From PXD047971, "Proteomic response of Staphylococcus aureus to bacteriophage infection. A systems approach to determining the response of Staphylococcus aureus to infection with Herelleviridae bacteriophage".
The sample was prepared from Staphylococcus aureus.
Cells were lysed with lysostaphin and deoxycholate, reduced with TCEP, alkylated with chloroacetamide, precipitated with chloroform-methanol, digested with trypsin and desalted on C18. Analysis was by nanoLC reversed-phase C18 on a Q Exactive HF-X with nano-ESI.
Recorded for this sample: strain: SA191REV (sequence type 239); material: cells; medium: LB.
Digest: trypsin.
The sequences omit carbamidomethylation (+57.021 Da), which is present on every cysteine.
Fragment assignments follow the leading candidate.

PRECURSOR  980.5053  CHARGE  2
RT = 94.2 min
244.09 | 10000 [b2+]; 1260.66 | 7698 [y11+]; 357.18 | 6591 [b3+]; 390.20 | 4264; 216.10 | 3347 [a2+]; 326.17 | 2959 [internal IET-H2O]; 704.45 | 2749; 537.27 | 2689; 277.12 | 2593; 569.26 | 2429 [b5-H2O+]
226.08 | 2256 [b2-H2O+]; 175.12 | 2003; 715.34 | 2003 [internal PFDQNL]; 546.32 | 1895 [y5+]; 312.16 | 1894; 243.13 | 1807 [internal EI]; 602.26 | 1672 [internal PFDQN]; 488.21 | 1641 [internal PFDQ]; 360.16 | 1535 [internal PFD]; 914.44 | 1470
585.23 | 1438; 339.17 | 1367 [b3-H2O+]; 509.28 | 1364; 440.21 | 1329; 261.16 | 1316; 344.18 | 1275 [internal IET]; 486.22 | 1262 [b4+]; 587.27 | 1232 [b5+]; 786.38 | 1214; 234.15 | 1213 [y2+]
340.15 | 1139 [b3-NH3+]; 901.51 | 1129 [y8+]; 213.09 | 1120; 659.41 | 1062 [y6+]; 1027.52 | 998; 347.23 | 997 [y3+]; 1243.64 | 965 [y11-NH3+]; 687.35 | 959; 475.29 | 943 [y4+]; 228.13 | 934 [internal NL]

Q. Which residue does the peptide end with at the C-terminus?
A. Lysine, written K.

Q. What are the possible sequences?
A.
1. NEIETLPFDQNLAQLSK | secure, 99%

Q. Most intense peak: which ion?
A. For m/z 244.09, the assignment is b2+: the first 2 residues (NE), charge 1+.

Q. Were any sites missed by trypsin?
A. None were missed.

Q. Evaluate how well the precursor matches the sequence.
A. The error is +0.6 ppm, given a calculated m/z of 980.5047.

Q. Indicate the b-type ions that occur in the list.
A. b2, b3, b4 and b5.